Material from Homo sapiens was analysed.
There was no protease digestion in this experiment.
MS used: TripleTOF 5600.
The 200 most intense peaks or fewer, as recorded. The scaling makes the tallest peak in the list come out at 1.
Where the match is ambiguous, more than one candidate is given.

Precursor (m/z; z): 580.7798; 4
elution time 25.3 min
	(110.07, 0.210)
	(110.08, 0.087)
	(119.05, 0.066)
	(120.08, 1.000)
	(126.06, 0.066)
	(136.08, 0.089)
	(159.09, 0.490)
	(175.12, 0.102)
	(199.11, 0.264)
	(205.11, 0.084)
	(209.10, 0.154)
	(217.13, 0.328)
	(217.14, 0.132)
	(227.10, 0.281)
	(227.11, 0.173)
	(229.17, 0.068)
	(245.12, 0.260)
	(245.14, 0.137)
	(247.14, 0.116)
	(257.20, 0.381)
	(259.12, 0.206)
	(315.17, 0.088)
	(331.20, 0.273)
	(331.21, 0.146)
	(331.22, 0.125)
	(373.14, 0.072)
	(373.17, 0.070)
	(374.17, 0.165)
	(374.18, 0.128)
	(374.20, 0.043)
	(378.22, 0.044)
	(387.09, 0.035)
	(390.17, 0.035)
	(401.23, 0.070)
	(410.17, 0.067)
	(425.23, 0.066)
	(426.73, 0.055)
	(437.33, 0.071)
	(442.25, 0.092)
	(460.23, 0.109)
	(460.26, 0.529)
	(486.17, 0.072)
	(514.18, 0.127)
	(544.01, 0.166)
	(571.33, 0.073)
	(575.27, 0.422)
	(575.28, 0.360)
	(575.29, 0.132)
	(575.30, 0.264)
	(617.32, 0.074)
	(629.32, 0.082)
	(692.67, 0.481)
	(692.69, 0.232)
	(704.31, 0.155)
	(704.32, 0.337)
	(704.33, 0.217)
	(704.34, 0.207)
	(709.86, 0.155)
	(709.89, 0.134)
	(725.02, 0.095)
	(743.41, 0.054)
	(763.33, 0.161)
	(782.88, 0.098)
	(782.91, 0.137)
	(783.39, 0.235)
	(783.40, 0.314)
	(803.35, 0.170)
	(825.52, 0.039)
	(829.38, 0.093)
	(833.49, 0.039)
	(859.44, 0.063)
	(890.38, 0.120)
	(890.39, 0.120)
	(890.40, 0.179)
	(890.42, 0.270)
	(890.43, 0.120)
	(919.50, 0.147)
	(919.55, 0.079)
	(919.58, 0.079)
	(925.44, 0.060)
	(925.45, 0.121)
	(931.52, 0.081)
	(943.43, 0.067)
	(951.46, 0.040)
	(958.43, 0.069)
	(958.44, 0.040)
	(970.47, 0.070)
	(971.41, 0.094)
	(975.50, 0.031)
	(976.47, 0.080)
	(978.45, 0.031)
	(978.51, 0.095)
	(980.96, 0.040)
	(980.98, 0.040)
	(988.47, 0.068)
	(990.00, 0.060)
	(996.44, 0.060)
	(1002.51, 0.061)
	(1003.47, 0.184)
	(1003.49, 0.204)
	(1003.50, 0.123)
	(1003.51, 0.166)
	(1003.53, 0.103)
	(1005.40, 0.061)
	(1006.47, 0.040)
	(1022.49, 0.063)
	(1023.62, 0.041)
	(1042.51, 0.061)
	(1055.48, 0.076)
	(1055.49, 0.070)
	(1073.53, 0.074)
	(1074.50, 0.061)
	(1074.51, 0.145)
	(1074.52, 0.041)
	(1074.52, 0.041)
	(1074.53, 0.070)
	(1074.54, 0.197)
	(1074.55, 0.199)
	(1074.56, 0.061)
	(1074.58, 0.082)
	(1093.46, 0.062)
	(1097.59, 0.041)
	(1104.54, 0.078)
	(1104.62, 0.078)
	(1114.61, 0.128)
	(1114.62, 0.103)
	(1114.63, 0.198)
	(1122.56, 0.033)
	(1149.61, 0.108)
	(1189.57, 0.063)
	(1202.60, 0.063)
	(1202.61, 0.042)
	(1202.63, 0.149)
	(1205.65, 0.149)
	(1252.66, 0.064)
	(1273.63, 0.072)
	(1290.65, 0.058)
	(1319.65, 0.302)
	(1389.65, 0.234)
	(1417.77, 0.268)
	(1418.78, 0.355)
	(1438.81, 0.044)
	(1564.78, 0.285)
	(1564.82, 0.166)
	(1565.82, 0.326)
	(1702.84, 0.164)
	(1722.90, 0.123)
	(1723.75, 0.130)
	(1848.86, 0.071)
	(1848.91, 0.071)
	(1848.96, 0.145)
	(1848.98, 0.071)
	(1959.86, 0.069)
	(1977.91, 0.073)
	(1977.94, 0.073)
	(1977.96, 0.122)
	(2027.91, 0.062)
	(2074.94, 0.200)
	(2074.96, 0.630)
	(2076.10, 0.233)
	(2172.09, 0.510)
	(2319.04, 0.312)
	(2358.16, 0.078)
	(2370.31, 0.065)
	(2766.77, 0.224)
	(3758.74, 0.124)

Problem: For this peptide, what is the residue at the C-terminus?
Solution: R = arginine.

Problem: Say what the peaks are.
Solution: {"120.08": "imm(F)", "460.26": "y4", "159.09": "imm(W)", "692.67": "y17 3+", "575.28": "y5", "704.32": "y6", "217.13": "a2", "245.12": "b2", "110.07": "imm(H)", "1003.49": "y8", "890.40": "y7", "544.01": "y18 4+", "1702.84": "y14", "763.33": "internal-PPEFYE", "1202.63": "y10", "331.21": "y3", "1074.51": "y9", "374.18": "internal-PEF", "925.45": "y15 2+", "175.12": "y1", "725.02": "y18 3+", "442.25": "y4-H2O", "136.08": "imm(Y)", "617.32": "y15 3+", "1073.53": "b18 2+", "1273.63": "y11", "425.23": "y11 3+", "980.98": "y16-H2O 2+"}

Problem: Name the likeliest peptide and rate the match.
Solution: FPPEFYEHAKALWEDEGVR - confident, 99%